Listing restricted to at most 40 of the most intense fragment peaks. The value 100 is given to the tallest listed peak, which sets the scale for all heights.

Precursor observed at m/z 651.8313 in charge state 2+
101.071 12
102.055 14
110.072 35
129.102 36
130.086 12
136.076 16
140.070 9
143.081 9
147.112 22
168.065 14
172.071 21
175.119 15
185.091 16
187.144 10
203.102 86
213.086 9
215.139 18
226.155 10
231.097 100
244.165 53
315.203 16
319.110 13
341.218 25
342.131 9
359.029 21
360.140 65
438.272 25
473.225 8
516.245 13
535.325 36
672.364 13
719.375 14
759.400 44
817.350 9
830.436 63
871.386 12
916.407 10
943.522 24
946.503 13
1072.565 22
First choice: TEELASTQQAPK (99%)
PTMs: none
Elemental formula: C54H91N15O22
Calculated mass: 1301.6463 Da
Precursor error: +1.3 ppm
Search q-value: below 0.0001
Neutral mass: 1301.648 Da
Matched peaks:
101.071 → Q immonium
102.055 → E immonium
129.102 → y1-H2O
130.086 → y1-NH3
147.112 → y1
203.102 → a2
213.086 → b2-H2O
226.155 → y2-H2O
231.097 → b2
244.165 → y2
315.203 → y3
342.131 → b3-H2O
360.140 → b3
473.225 → b4
672.364 → y6
759.400 → y7
830.436 → y8
943.522 → y9
1072.565 → y10

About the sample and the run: The analysed material came from Drosophila melanogaster. Digest: trypsin. Setup: Q Exactive, HCD.